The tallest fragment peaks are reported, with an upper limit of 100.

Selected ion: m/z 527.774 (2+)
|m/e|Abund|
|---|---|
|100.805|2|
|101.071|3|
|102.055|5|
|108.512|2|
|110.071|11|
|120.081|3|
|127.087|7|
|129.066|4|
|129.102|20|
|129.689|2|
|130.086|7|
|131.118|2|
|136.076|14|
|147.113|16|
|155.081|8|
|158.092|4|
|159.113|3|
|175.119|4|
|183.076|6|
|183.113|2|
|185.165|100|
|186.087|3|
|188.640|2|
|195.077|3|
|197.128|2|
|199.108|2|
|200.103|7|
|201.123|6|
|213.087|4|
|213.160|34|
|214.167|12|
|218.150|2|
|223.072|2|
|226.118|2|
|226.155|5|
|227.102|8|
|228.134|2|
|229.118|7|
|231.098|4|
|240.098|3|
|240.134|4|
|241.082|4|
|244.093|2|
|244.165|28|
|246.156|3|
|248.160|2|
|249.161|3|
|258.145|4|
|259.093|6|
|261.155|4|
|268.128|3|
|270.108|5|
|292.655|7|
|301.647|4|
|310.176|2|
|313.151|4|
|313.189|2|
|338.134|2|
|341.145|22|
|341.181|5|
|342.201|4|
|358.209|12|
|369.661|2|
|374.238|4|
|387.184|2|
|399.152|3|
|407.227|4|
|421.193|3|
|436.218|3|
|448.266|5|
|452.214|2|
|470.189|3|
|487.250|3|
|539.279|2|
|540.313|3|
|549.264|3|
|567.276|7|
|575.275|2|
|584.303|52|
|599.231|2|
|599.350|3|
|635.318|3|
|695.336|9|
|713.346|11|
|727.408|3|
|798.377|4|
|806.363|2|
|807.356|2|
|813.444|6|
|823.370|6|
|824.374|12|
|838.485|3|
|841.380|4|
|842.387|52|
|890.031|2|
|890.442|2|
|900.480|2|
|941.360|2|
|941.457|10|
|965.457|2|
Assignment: LVEEPENPK
Match confidence: 0.99
PTMs: none
Share of listed intensity explained: 65%
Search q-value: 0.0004
Protein match: Fibroblast growth factor-binding protein 2 (fgfbp2.L, A0A1L8HTI9)
Species: Xenopus laevis
Measured neutral mass: 1053.533 Da
Residues whose order the peaks leave open: none
Annotated peaks: 147.11: y_1, 244.17: y_2, 358.21: y_3, 487.25: y_4, 584.30: y_5, 292.66: y_5²⁺, 713.35: y_6, 842.39: y_7, 941.46: y_8, 213.16: b_2, 342.20: b_3, 129.10: y_1-H2O, 130.09: y_1-NH3, 226.16: y_2-H2O, 341.18: y_3-NH3, 567.28: y_5-NH3, 695.34: y_6-H2O, 824.37: y_7-H2O, 185.17: a_2, 199.11: int. EP-CO, 201.12: int. VE-CO, 227.10: int. EP, 229.12: int. VE, 231.10: int. EE-CO, 241.08: int. EE-H2O, 244.09: int. EN, 259.09: int. EE, 341.15: int. PEN, 470.19: int. EPEN, 102.06: E immonium

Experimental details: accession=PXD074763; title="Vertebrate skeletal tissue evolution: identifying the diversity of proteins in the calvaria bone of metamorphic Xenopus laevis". The biological material was derived from Xenopus laevis. The protein sample was treated with trypsin for digestion. Setup: Q Exactive HF-X, HCD.